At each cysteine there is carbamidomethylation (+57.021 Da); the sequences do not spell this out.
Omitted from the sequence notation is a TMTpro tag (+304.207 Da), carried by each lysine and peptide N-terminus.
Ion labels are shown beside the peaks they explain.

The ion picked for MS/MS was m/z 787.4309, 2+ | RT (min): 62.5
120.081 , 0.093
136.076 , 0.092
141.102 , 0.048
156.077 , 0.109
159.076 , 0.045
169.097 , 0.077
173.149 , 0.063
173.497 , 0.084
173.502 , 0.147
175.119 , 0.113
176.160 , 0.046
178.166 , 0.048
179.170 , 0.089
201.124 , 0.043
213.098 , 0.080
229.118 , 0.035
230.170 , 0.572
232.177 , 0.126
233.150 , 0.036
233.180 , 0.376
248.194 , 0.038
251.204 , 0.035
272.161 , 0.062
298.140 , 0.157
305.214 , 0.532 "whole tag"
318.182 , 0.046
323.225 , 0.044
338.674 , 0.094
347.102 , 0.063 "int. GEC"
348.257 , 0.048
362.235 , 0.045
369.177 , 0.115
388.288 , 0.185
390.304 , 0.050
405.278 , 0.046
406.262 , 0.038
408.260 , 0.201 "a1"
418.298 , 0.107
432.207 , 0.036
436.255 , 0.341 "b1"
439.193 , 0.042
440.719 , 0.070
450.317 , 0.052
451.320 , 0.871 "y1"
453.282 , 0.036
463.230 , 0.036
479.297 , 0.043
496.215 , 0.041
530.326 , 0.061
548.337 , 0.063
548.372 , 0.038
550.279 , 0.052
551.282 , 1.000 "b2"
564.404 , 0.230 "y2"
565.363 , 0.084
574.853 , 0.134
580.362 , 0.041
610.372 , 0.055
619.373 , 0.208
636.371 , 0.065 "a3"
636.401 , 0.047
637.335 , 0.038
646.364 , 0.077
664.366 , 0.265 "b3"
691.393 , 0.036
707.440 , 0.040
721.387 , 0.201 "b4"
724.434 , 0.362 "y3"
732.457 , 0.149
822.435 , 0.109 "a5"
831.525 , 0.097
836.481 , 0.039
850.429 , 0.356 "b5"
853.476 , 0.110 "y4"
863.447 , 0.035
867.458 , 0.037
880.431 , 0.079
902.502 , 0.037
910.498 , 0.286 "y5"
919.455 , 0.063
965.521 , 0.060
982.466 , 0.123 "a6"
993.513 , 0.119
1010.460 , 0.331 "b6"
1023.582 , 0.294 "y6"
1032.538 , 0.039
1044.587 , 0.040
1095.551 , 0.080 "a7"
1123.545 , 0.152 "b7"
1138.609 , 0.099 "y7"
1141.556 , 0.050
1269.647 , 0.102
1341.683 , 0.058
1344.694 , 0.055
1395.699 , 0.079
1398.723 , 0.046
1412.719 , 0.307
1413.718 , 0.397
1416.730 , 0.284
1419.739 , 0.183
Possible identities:
- MDLGECLK: 0.99
Precursor mass error: -1.8 ppm | Share of listed intensity explained: 46% | Cleavages seen: 7 of 7 | Species: Rattus norvegicus | Precursor neutral mass: 1572.847 Da

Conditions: Sample: Rattus norvegicus. The proteins underwent trypsin digestion. For these measurements the instrument was Orbitrap Fusion and fragmentation was done by HCD.